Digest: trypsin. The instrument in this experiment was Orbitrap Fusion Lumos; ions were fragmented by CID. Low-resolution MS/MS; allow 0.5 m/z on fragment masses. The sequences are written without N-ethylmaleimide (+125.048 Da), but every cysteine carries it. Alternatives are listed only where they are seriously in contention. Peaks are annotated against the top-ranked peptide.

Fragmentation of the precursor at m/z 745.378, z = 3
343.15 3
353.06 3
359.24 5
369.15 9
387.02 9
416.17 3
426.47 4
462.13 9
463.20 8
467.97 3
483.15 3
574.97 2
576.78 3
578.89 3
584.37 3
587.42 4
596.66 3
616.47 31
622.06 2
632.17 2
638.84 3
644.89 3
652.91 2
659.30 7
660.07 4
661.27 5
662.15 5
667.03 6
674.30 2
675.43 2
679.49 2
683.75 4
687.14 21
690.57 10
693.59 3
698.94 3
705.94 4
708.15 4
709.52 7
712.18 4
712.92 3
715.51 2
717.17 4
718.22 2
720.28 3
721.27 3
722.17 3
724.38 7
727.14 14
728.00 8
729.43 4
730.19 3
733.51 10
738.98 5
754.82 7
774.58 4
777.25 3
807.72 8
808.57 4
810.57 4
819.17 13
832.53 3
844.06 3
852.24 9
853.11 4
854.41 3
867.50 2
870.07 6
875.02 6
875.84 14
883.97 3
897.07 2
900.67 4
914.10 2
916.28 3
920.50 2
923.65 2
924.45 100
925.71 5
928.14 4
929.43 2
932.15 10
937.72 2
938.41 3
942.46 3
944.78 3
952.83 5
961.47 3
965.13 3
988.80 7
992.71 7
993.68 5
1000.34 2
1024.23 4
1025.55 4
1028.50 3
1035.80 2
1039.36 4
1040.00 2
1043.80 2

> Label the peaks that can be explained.
369.15 b4-H2O | 387.02 b4 | 616.47 y17+++ | 690.57 y13++ | 819.17 y15++ | 852.24 y8 | 853.11 y8 isotope | 875.84 y16++ | 924.45 y17++

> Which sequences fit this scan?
{"VGTEPLEQGMNILGAHIDSPR": "confident, 99%"}

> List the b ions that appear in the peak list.
b4.